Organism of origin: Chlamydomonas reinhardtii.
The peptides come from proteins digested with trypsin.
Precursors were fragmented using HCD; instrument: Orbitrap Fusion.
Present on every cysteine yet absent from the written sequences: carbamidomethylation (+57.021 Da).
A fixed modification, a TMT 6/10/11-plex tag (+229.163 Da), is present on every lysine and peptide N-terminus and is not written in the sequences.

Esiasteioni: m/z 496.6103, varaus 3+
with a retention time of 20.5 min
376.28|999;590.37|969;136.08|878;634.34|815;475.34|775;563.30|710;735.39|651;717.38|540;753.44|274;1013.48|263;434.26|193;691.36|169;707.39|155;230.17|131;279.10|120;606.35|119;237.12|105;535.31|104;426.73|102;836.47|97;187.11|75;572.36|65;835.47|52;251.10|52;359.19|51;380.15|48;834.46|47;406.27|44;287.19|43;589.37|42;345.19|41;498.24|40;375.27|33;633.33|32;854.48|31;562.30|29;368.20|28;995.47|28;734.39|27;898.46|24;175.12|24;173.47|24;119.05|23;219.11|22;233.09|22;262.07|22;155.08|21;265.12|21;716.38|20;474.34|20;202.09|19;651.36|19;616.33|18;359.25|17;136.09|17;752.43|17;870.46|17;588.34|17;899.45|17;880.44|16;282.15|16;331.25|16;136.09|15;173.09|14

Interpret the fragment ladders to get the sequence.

Neutral precursor mass: 1486.809 Da, from m/z 496.6103 at charge 3+.

y ladder as read from the C-terminus, with water plus a proton (19.018) as the base:
y1 376.28: +357.26 = K(+229.16)
y2 475.34: +99.06 = V
y3 590.37: +115.03 = D
y4 753.44: +163.07 = Y
y5 854.48: +101.04 = T
MH+ exceeds the last y ion by 633.34, corresponding to a gap, left open

Start at 1.007 (a proton) and follow the b series from the N-terminus:
b1 287.19: +286.18 = G with the terminal +229.16
b2 434.26: +147.07 = F
b3 563.30: +129.04 = E
b4 634.34: +71.04 = A
b5 735.39: +101.05 = T
b6 898.46: +163.07 = Y
b7 1013.48: +115.02 = D
Delta mass, final b ion to full peptide (MH+ minus water): 456.33 = maybe K(+229.16) + V; order not shown

matched_peptide = GFEATYDVK; calculated_mass = 1486.807 Da.

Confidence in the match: 0.99
Fragment assignments:
y1 376.28
y3 590.37
immonium Y 136.08
b4 634.34
y2 475.34
b3 563.30
b5 735.39
b5-H2O 717.38
y4 753.44
b7 1013.48
b2 434.26
a5 707.39
cleaved tag 230.17
int YD 279.10
a4 606.35
int TY-CO 237.12
a3 535.31
y5-H2O 836.47
y3-H2O 572.36
int YD-CO 251.10
int TYD 380.15
a2 406.27
b1 287.19
y5 854.48
b7-H2O 995.47
b6 898.46
int AT-H2O 155.08
int TY 265.12
b4-H2O 616.33
y1-NH3 359.25
a6 870.46
b6-H2O 880.44
int AT 173.09